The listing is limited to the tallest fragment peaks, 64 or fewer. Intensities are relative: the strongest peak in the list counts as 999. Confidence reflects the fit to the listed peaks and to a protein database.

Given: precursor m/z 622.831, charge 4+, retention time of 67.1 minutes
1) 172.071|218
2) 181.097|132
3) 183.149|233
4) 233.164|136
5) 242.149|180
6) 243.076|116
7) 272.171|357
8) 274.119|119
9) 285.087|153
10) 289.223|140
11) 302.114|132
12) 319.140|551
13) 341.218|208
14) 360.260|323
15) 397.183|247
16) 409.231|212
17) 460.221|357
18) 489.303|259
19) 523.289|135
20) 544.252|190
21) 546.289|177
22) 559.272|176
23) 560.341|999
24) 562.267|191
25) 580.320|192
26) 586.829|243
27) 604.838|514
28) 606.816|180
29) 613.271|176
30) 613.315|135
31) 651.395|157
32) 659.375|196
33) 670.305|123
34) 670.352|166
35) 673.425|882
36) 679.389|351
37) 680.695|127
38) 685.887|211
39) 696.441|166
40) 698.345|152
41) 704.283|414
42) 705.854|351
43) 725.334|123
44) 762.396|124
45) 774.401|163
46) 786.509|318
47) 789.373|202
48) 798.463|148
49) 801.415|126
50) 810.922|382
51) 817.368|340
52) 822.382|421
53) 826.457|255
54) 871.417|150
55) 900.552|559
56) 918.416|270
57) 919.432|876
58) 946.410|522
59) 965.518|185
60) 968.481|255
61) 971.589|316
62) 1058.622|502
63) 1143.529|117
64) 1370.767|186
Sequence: NGFIQSLKDDPSQSANLLAEAK[+14.0157]K (80%) / NGFIQSLKDDPSQSANLLAEAKK[+14.0157] (10%)
The doubt is over which residue is modified.
Species: Staphylococcus aureus | Precursor neutral mass: 2487.295 Da
Fragment ions (best match): y2 289.223; y3 360.260; y4 489.303; y5 560.341; y6 673.425; y7 786.509; y8 900.552; y9 971.589; y10 1058.622; y13 1370.767; y13++ 685.887; b2 172.071; b3 319.140; b3-NH3 302.114; NLL internal 341.218

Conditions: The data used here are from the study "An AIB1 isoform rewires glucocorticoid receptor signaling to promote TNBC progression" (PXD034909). The analysed material came from Homo sapiens. Sample conditions: strain: HEK-293T; material: cells; genotype: transient overexpression of murine AIB1 exon 5 skipped isoform (AIB1∆5); time: 24 h after transfection; treatment: pull-down with anti-AIB1 antibody; extract: AIB1 immunoprecipitate. Protein cleavage by trypsin. Instrument and fragmentation method: Orbitrap Fusion Lumos, HCD.